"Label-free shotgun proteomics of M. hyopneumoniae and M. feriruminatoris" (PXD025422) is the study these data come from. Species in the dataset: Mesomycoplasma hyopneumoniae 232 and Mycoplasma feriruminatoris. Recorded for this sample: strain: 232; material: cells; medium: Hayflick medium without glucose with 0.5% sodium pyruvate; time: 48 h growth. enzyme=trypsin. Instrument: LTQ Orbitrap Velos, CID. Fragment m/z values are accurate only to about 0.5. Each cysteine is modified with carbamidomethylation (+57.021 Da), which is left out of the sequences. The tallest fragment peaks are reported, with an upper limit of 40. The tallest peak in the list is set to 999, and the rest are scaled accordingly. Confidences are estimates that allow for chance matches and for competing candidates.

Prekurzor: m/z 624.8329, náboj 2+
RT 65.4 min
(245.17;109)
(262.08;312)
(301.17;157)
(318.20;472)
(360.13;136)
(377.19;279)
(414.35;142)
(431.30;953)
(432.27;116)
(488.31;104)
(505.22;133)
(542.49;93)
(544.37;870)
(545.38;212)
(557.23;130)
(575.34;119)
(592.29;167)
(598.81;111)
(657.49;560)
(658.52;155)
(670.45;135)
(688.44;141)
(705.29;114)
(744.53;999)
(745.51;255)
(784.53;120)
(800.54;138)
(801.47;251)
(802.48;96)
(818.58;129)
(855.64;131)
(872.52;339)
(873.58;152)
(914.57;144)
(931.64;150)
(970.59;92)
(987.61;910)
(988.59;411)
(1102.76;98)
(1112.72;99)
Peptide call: FNDQSLLLNGK
Certainty: 99%
Molecular formula: C55H89N15O18; Monoisotopic mass: 1247.6510 Da; Error: +0.2 ppm; Matched intensity: 89%; Backbone bonds with an ion: 7 of 10; Protein's organism: Mesomycoplasma hyopneumoniae; Stretches of unproven order: F1-N2, N9-K11
Peak assignments: b2-NH3 245.17 | b2 262.08 | y3-NH3 301.17 | y3 318.20 | b3-NH3 360.13 | b3 377.19 | y4-NH3 414.35 | y4 431.30 | y4 iso1 432.27 | b4-NH3 488.31 | b4 505.22 | y10-H2O++ 542.49 | y5 544.37 | y5 iso1 545.38 | b5-NH3 575.34 | b5 592.29 | y6 657.49 | y6 iso1 658.52 | b6 705.29 | y7 744.53 | y7 iso1 745.51 | b7-NH3 801.47 | b7-NH3 iso1 802.48 | b7 818.58 | y8 872.52 | y8 iso1 873.58 | b8-NH3 914.57 | b8 931.64 | y9-NH3 970.59 | y9 987.61 | y9 iso1 988.59